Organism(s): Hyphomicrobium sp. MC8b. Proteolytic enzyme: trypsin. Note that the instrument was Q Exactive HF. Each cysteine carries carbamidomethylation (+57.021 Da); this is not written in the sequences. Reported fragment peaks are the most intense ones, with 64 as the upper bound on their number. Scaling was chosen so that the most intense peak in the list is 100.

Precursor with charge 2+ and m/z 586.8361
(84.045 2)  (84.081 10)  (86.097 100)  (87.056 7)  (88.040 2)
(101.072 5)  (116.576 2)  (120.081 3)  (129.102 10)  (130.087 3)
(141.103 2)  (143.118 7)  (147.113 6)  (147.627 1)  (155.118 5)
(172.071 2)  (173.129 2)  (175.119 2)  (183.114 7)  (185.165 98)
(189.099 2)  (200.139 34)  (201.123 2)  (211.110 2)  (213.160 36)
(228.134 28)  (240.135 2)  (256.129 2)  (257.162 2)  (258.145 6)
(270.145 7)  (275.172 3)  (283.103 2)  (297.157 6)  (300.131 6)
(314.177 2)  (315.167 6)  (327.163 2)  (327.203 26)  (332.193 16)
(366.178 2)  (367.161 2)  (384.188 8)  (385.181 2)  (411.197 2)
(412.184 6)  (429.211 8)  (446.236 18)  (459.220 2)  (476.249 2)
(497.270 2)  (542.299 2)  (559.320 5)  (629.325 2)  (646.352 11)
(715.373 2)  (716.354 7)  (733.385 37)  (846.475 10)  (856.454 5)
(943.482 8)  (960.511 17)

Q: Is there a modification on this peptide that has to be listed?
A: No modification to report.

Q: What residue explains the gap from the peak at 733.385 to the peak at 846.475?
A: Gap: 113.090 | Match: leucine or isoleucine (L/I) | Residue mass: 113.084

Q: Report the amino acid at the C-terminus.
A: K (lysine).

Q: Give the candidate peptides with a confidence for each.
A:
1) VINISSINGQK - 99%

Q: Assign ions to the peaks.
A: 86.097 L/I immonium, 185.165 a2, 733.385 y7, 213.160 b2, 200.139 int(IN-CO), 228.134 int(IN), 327.203 b3, 446.236 y4, 960.511 y9, 332.193 y3, 646.352 y6, 129.102 y1-H2O, 846.475 y8, 84.081 K-NH3 immonium, 429.211 y4-NH3, 943.482 y9-NH3, 183.114 int(IS-H2O), 716.354 y7-NH3, 87.056 N immonium, 147.113 y1, 315.167 y3-NH3, 258.145 y2-NH3, 300.131 int(NGQ), 559.320 y5, 101.072 Q immonium, 130.087 y1-NH3, 275.172 y2, 629.325 y6-NH3, 257.162 y2-H2O, 84.045 Q-NH3 immonium, 201.123 int(IS), 542.299 y5-NH3, 715.373 y7-H2O, 173.129 int(IS-CO), 172.071 int(NG)

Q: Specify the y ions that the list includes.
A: y1, y2, y3, y4, y5, y6, y7, y8 and y9.

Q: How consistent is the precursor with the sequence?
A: Expected m/z 586.8353; deviation +1.3 ppm.

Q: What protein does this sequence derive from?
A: 3-oxoacyl-[acyl-carrier-protein] reductase /acetoacetyl-CoA reductase (SAMN04488557_2761, A0A1I7NQ42, Hyphomicrobium facile), residues 129 to 139 (not unique: other genes encoding it, 1).